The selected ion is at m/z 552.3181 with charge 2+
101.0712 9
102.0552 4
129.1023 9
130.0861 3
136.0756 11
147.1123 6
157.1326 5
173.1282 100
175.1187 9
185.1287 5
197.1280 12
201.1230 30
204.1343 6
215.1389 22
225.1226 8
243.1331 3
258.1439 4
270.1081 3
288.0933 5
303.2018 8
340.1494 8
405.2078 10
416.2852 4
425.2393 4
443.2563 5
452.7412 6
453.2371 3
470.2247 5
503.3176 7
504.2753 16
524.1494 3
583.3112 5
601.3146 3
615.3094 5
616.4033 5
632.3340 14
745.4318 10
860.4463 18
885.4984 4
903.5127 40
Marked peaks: 147.1123 -> y1 +K | 204.1343 -> y2 +G | 303.2018 -> y3 +V | 416.2852 -> y4 +I | 503.3176 -> y5 +S | 616.4033 -> y6 +I | 903.5127 -> y9 +GTE | 201.1230 -> b2 +TV | 258.1439 -> b3 +G | 601.3146 -> b6 +TEI | 129.1023 -> y1-H2O | 130.0861 -> y1-NH3 | 885.4984 -> y9-H2O | 443.2563 -> y9-H2O²⁺ | 470.2247 -> b5-H2O | 583.3112 -> b6-H2O | 173.1282 -> a2 | 102.0552 -> E immonium
Possible sequences:
  TVGTEISIVGK - 0.99
Molecular formula: C48H86N12O17
Precursor error: -1.6 ppm
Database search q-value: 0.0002
Species: Marchantia polymorpha
Measured neutral mass: 1102.622 Da
Residues whose order the peaks leave open: T1-V2, T4-E5
Likely also present: EIDLQVTER, 2+, precursor 551.79. Ions: 175.1187 -> y1 | 243.1331 -> b2 | 405.2078 -> y3 | 504.2753 -> y4 | 632.3340 -> y5 | 860.4463 -> y7

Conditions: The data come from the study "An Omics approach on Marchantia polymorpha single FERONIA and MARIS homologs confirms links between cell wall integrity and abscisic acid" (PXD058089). Origin (species): Marchantia polymorpha. The digesting enzyme was trypsin. Data were collected with HCD fragmentation on Q Exactive Plus.